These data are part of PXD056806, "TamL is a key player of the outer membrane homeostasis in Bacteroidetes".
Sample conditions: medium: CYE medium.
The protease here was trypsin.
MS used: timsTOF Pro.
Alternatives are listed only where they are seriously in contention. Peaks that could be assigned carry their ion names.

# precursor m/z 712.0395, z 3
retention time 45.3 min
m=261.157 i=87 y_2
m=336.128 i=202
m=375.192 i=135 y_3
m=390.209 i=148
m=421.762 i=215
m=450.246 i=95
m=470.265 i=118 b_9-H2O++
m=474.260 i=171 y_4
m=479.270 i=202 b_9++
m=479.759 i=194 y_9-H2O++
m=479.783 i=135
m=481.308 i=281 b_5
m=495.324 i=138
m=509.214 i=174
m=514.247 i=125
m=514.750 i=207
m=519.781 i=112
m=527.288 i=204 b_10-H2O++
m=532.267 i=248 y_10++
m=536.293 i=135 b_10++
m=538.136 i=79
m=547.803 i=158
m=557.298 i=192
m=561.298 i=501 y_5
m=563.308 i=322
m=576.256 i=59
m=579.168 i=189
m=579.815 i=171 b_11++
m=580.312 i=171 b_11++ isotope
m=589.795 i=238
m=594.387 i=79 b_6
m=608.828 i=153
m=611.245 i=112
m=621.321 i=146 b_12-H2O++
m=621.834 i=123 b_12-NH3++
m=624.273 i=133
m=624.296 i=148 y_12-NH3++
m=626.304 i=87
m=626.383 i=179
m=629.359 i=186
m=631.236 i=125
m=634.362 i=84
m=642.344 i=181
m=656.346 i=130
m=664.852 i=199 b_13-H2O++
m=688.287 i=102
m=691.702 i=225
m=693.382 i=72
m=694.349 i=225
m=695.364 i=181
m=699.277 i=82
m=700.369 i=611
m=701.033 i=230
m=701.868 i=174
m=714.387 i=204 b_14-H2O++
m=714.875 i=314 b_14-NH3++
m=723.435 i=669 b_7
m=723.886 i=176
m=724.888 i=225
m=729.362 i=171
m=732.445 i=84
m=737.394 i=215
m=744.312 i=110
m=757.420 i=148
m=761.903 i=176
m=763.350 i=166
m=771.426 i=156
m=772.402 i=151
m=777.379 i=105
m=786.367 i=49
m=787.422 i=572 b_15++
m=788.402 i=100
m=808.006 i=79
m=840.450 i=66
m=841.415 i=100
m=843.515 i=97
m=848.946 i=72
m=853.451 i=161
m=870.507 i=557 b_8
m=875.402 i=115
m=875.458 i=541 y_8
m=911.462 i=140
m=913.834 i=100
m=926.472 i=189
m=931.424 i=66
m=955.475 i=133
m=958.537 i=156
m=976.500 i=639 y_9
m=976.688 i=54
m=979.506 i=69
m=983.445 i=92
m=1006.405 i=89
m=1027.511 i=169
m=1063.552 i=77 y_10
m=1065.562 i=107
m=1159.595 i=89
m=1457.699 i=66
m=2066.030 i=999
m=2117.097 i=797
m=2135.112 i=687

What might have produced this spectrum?
VGKPVIEFSNSTSVQSVNNK
ID confidence: firm